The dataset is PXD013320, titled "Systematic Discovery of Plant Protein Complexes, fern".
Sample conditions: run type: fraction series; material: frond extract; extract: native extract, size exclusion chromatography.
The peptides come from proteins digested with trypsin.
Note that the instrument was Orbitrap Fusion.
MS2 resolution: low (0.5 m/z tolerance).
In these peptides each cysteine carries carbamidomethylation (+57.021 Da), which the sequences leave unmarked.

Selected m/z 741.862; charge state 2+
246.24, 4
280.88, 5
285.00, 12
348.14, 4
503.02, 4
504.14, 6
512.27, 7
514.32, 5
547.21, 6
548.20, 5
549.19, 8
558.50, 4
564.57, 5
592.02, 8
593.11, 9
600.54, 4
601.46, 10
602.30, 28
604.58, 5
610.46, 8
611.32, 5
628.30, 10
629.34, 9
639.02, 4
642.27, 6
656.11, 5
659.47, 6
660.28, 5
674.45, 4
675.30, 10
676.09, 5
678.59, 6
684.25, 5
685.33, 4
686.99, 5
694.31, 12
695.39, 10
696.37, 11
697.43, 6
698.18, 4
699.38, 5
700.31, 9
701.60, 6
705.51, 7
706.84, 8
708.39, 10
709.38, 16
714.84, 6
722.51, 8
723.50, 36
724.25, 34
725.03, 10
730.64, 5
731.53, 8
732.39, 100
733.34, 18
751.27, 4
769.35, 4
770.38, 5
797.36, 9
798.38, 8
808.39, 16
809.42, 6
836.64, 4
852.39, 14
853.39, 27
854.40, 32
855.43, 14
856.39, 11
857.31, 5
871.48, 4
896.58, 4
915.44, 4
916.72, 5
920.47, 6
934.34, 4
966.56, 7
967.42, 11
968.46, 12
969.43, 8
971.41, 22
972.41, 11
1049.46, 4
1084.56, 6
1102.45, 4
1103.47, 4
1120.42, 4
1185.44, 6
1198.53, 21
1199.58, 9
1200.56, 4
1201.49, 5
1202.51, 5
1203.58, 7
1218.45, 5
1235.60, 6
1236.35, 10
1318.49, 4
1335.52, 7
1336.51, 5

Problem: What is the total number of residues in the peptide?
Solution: 12 residues long.

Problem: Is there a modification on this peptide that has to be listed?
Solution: No, nothing to report.

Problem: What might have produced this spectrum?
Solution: FHNIYGPYGTWK
P(correct): 99%

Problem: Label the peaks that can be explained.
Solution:
285.00 → b2+
512.27 → b4+
675.30 → b5+
732.39 → b6+
733.34 → b6+ isotope
751.27 → y6+
808.39 → y7+
809.42 → y7+ isotope
971.41 → y8+
972.41 → y8+ isotope
1049.46 → b9+
1084.56 → y9+
1198.53 → y10+
1199.58 → y10+ isotope
1335.52 → y11+